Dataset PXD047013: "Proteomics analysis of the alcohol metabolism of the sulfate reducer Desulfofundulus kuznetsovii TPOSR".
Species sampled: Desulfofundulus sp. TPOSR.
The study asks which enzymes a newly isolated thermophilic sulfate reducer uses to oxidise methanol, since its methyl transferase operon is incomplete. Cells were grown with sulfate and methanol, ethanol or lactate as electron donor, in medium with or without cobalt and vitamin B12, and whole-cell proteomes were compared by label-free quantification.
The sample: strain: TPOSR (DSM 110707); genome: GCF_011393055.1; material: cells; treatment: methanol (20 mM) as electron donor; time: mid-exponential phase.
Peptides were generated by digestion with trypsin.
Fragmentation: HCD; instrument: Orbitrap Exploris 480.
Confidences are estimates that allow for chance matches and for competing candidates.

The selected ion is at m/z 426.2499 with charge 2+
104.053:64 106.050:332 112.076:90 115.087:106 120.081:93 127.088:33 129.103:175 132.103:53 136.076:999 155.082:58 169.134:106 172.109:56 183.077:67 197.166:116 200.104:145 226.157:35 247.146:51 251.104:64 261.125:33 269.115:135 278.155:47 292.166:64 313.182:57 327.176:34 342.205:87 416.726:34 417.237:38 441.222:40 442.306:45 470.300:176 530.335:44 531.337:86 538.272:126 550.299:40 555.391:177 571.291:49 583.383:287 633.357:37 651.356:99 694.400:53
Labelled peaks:
106.050,y_1 +S
269.115,y_2 +Y
470.300,b_4
583.383,b_5 +I
251.104,y_2-H2O
442.306,a_4
417.237,precursor-H2O^2
342.205,int. IEV
136.076,imm. Y
Candidates:
#1 KIEVIYS (fairly confident)
Mods: none; Chemical formula: C40H66N8O12; Calculated monoisotopic mass: 850.4800 Da; Precursor error: +6.1 ppm; Share of listed intensity explained: 49%; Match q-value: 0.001; Protein: D-3-phosphoglycerate dehydrogenase (SAMN02745219_03140, A0A1M6LFM6); Stretches of unproven order: K1-V4